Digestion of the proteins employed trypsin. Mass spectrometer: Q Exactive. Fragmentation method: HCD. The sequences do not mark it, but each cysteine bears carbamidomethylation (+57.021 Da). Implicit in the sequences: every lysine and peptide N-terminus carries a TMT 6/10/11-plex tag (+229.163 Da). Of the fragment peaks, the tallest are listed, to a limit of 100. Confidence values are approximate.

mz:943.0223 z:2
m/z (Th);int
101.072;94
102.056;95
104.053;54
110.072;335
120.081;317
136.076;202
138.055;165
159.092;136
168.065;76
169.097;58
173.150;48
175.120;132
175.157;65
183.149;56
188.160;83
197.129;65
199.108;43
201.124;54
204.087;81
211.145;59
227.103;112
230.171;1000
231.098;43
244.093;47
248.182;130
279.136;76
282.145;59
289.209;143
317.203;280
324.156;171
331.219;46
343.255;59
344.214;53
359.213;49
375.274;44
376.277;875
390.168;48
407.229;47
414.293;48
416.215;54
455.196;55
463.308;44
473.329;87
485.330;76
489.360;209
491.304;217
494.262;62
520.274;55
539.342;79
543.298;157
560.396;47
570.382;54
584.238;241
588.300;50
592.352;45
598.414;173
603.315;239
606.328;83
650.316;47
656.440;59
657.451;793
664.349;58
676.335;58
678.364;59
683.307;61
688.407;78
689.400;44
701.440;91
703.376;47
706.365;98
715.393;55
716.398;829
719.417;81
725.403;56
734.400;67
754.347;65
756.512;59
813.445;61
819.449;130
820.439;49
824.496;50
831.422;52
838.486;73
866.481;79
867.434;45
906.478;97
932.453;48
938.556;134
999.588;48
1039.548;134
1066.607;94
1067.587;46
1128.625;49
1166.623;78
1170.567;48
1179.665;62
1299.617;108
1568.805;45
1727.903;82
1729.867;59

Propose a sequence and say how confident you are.
1. SPEYLSLFIDDK: 0.99

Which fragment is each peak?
{"cleaved tag": 230.17, "y1": 376.28, "imm. F": 120.08, "b1": 317.20, "y2": 491.30, "imm. Y": 136.08, "b3": 543.30, "a1": 289.21, "b5": 819.45, "b4": 706.37, "b6": 906.48, "imm. E": 102.06, "y7": 1066.61, "y3": 606.33, "y4": 719.42, "y5": 866.48, "b8": 1166.62, "a4": 678.36, "internal-PEY": 390.17}

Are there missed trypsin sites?
None present.

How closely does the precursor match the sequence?
Since the calculated m/z is 943.0216, the error works out to +0.8 ppm.

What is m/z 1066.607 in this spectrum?
Ion y7 is the peak at m/z 1066.607: the last 7 residues (SLFIDDK), charge 1+.

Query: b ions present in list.
b1, b3, b4, b5, b6 and b8.